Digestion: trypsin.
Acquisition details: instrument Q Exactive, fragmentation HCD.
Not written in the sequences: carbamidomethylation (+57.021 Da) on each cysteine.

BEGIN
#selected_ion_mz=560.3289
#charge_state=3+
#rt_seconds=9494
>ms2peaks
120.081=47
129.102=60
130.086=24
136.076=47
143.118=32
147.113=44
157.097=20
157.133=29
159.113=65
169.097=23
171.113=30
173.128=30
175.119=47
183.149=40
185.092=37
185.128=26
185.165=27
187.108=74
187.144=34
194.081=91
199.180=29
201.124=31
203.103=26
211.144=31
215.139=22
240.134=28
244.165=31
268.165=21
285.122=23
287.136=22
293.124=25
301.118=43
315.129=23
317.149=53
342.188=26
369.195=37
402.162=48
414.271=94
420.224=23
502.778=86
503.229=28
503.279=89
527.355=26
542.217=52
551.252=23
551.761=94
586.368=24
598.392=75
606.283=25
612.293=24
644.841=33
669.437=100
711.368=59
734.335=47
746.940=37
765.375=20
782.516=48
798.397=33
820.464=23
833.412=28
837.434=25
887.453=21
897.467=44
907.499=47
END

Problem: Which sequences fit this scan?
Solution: VSPEKADAVLAALPAVK
How sure: firm, 99%

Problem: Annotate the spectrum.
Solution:
  129.102 y1-H2O
  130.086 y1-NH3
  147.113 y1
  159.113 y3++
  169.097 b2-H2O
  187.108 b2
  268.165 int. PAV
  414.271 y4
  527.355 y5
  598.392 y6
  746.940 y15++
  782.516 y8
  798.397 b8
  897.467 b9

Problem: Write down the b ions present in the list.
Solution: b2, b8 and b9.

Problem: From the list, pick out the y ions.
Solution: y1, y3, y4, y5, y6, y8 and y15.

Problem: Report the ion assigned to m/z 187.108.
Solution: m/z 187.108 corresponds to b2, i.e. the first 2 residues (VS), charge 1+.

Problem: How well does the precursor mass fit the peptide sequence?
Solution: The expected m/z is 560.3295, making the error -1.0 ppm.